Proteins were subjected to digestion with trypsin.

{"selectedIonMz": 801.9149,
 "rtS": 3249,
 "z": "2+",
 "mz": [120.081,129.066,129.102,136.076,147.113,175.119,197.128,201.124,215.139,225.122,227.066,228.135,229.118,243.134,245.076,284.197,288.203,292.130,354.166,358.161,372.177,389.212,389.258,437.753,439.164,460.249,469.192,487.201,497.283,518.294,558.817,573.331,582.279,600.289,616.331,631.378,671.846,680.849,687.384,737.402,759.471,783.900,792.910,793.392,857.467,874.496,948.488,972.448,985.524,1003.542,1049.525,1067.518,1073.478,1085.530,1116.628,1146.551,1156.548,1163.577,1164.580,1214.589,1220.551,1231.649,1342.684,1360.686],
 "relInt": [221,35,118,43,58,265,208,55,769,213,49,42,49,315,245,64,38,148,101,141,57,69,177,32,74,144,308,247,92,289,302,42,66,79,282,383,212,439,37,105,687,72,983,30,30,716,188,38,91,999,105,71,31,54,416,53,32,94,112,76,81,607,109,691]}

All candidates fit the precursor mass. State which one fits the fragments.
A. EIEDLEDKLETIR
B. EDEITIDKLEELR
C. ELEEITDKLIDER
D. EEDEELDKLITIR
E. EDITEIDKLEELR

A, EIEDLEDKLETIR. Series b and y, matched ions: 22 for A, 7 for B, 8 for C, 5 for D and 5 for E.

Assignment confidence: very strong, 99%
Explained peaks: 1003.542 is y8; 792.910 is parent-H2O^2+; 215.139 is a2; 874.496 is y7; 1360.686 is y11; 759.471 is y6; 1231.649 is y10; 680.849 is y11^2+; 1116.628 is y9; 631.378 is y5; 243.134 is b2; 469.192 is b4-H2O; 558.817 is y9^2+; 518.294 is y4; 616.331 is y10^2+; 175.119 is y1; 487.201 is b4; 245.076 is internal-ED; 225.122 is b2-H2O; 671.846 is y11-H2O^2+; 358.161 is internal-IED; 1342.684 is y11-H2O; 737.402 is y12^2+; 354.166 is b3-H2O; 985.524 is y8-H2O; 600.289 is b5; 1214.589 is b10; 1067.518 is b9-H2O; 582.279 is b5-H2O; 372.177 is b3; 201.124 is internal-DL-CO; 1085.530 is b9; 227.066 is internal-ED-H2O; 229.118 is internal-DL; 288.203 is y2; 972.448 is b8; 437.753 is y7^2+; 793.392 is parent-NH3^2+; 857.467 is y7-NH3